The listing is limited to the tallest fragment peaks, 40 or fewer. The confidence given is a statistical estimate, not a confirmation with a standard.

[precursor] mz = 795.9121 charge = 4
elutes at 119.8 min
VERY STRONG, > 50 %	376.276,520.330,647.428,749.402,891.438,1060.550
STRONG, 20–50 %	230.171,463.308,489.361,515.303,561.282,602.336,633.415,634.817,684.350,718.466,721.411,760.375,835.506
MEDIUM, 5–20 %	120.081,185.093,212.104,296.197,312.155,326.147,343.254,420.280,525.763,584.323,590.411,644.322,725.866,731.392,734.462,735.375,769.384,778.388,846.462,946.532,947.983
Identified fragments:
  376.276 y1
  463.308 y2
  520.330 y3
  633.415 y4
  734.462 y5
  835.506 y6
  343.254 b1
  515.303 b3
  602.336 b4
  749.402 b5
  846.462 b6
  1060.550 b8
  584.323 b4-H2O
  731.392 b5-H2O
  721.411 a5
  212.104 int PN
  312.155 int PVD
  326.147 int PNN
  120.081 imm(F)
  230.171 whole tag
Interpretation: (+229.16)-IGDSFPVDPNNTESLVQTAMTTLGSK(+229.16) 90%
PTMs: a TMT 6/10/11-plex tag on the N-terminus and a TMT 6/10/11-plex tag on K26; Intensity explained: 56%; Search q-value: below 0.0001; Protein: T-complex protein 1 subunit epsilon (cct5, Q6NVI6); Protein positions: 151-176; Order taken from the database: G2-D3, V7-D8, P9-M20
Probably mixed in: (+229.16)-NDANPATHAFVTSPEIVTALAIAGTLK(+229.16), 4+, precursor 795.95. Ions: y2 489.361, y3 590.411, b4 644.322, y4 647.428, y5 718.466

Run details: The sample material stems from Danio rerio. Sample conditions: material: testis; time: 21 days exposure. Proteolysis was carried out with trypsin. Analysis was carried out on Q Exactive.